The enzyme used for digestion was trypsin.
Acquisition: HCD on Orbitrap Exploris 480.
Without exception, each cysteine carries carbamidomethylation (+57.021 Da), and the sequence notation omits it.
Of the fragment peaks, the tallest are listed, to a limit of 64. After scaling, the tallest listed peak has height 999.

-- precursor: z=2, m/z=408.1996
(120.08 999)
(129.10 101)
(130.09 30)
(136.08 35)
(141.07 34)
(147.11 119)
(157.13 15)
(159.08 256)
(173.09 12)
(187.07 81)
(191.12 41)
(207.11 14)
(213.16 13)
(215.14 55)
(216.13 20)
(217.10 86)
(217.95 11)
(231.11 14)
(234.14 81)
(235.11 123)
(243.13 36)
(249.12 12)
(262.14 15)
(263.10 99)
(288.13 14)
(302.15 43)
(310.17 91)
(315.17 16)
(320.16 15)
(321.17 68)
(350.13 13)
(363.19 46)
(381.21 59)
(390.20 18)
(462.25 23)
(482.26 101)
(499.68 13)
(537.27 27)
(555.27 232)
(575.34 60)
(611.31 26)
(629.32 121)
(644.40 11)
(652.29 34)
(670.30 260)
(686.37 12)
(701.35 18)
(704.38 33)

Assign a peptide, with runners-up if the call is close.
DAFTAYK (0.98)

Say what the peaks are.
120.08 imm F | 129.10 y1-H2O | 130.09 y1-NH3 | 136.08 imm Y | 147.11 y1 | 159.08 a2 | 173.09 internal TA | 187.07 b2 | 207.11 internal AY-CO | 231.11 internal FT-H2O | 235.11 internal AY | 249.12 internal FT | 302.15 internal AFT-H2O | 310.17 y2 | 315.17 y5^2 | 320.16 internal AFT | 381.21 y3 | 482.26 y4 | 611.31 y5-H2O | 629.32 y5

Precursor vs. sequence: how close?
We calculate m/z 408.2003, so the error is -1.8 ppm.

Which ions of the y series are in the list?
y1, y2, y3, y4 and y5.

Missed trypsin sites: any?
No missed cleavages.